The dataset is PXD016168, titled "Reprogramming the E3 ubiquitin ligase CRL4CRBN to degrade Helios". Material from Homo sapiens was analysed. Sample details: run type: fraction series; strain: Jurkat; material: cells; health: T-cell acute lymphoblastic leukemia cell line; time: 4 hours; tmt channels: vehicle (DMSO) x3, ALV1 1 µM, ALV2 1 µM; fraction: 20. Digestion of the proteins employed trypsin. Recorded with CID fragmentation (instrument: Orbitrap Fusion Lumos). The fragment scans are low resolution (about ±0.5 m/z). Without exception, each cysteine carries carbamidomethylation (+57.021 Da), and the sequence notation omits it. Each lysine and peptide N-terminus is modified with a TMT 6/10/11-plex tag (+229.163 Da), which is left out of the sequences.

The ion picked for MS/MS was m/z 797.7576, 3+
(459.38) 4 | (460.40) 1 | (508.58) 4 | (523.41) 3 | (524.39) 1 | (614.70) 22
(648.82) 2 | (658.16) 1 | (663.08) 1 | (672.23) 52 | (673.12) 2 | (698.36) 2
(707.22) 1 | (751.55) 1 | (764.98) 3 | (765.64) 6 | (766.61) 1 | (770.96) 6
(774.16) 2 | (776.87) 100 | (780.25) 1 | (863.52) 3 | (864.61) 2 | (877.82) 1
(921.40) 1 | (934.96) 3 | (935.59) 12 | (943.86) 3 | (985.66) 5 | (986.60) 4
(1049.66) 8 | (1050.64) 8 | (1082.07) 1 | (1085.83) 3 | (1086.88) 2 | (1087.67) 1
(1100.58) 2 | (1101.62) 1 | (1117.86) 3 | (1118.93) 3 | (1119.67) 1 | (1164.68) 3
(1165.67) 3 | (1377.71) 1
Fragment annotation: 523.41: y2 +M(ox)K, 863.52: y5 +PQD, 1049.66: y6 +W, 1164.68: y7 +D, 508.58: b6^2, 614.70: b8^2 +PD, 672.23: b9^2 +D, 764.98: b10^2 +W, 934.96: b13^2 +PQD, 524.39: y2 13C, 864.61: y5 13C
ID: GNLSGKPDDWPQDM(ox)K (near certain)
Mods: oxidation on M14 | Molecular formula: C96[13C]12H170N23[15N]3O32S | Monoisotopic mass: 2390.2509 Da | Precursor mass error: +0.0 ppm | Share of listed intensity explained: 35% | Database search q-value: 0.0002 | Protein match: Leukocyte receptor cluster member 8 (LENG8, Q96PV6) | Position in protein: 280-294 | Measured neutral mass: 2390.251 Da | Residues the ladder does not order: G1-K6, P7-D8, P11-D13, M14-K15